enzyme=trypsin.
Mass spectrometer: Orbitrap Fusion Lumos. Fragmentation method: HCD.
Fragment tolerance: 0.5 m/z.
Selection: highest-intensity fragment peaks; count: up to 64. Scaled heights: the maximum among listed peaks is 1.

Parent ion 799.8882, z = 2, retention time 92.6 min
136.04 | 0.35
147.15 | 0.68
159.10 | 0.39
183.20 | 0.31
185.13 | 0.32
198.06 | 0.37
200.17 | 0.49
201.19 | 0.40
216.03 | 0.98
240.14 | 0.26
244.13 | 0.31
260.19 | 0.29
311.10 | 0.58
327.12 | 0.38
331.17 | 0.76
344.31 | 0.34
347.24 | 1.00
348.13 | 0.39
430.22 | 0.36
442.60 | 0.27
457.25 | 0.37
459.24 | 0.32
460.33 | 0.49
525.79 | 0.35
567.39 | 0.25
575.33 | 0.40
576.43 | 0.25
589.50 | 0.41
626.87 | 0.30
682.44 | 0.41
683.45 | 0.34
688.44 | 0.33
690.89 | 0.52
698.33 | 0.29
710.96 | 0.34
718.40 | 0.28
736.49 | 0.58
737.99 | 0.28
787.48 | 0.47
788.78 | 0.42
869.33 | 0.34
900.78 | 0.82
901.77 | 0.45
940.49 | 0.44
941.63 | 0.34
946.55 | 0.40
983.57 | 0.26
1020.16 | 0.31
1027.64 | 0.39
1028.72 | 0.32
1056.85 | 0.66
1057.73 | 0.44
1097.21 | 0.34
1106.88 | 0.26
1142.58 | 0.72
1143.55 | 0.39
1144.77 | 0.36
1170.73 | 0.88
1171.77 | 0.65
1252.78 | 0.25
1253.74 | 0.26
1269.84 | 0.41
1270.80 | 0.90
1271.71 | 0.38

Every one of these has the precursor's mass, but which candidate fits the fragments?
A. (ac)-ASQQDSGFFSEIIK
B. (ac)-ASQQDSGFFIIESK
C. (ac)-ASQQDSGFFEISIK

C, i.e. (ac)-ASQQDSGFFEISIK. Matched b and y fragment ions: 12 for A, 10 for B and 14 for C.

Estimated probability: 0.99
Ions assigned:
| m/z | ion |
|---|---|
| 347.24 | y3 |
| 1270.80 | y11 |
| 1142.58 | y10 |
| 147.15 | y1 |
| 736.49 | y6 |
| 460.33 | y4 |
| 940.49 | y8 |
| 589.50 | y5 |
| 1143.55 | y10 M+1 |
| 1027.64 | y9 |
| 1271.71 | y11 M+1 |
| 457.25 | b4 |
| 1028.72 | y9 M+1 |
| 260.19 | y2 |
| 698.33 | b7-H2O |
| 718.40 | y6-H2O |
| 442.60 | y7++ |
| 1252.78 | b11 or y11-H2O |